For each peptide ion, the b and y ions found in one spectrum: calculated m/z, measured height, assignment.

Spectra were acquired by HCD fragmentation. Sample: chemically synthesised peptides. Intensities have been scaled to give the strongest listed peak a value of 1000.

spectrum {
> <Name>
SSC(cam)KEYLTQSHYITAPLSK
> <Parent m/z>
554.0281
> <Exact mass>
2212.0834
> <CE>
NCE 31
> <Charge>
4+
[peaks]
147.11=159 [y1+] | 175.07=189 [b2+] | 222.64=124 [y4++] | 234.14=457 [y2+] | 296.62=35 [b5++] | 335.10=47 [b3+] | 347.23=87 [y3+] | 378.16=52 [b6++] | 434.70=17 [b7++] | 444.28=686 [y4+] |
463.20=73 [b4+] | 485.22=35 [b8++] | 558.81=225 [y10++] | 592.24=311 [b5+] | 616.37=493 [y6+] | 622.84=163 [y11++] | 627.00=64 [y16+++] | 661.30=61 [b11++] | 673.36=1000 [y12++] | 680.35=264 [y17+++] |
709.36=124 [y18+++] | 729.45=308 [y7+] | 729.90=224 [y13++] | 742.83=76 [b12++] | 755.30=608 [b6+] | 799.37=71 [b13++] | 811.43=95 [y14++] | 868.39=101 [b7+] | 875.95=107 [y15++] | 892.51=289 [y8+] |
940.00=39 [y16++] | 1029.57=59 [y9+] | 1116.60=83 [y10+]
}

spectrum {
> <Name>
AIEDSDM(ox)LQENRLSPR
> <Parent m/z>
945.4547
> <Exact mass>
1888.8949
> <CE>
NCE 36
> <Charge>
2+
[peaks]
175.12=541 [y1+] | 185.13=749 [b2+] | 272.17=1000 [y2+] | 314.17=82 [b3+] | 359.20=670 [y3+] | 429.20=111 [b4+] | 472.29=467 [y4+] | 500.27=100 [y8++] | 556.81=419 [y9++] | 630.33=772 [y10++] |
631.26=260 [b6+] | 731.36=616 [y12++] | 742.43=370 [y6+] | 871.47=92 [y7+] | 999.53=103 [y8+]
}

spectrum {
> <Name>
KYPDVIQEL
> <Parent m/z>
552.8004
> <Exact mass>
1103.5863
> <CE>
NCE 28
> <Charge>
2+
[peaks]
132.10=796 [y1+] | 261.14=235 [y2+] | 292.17=184 [b2+] | 389.20=283 [y3+] | 422.73=110 [b7++] | 502.29=119 [y4+] | 504.25=127 [b4+] | 603.31=992 [b5+] | 716.40=899 [b6+] | 813.44=134 [y7+] |
844.46=1000 [b7+] | 973.50=567 [b8+]
}

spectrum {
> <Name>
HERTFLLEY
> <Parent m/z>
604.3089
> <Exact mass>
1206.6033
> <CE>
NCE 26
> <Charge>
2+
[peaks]
182.08=109 [y1+] | 267.11=27 [b2+] | 311.12=55 [y2+] | 336.17=11 [b5++] | 392.71=131 [b6++] | 423.21=11 [b3+] | 424.21=28 [y3+] | 449.25=318 [b7++] | 513.77=1000 [b8++] | 524.26=7 [b4+] |
537.29=7 [y4+] | 671.33=31 [b5+] | 684.36=4 [y5+] | 784.41=163 [b6+] | 785.41=40 [y6+] | 897.49=251 [b7+] | 941.51=35 [y7+] | 1026.54=138 [b8+] | 1070.55=54 [y8+]
}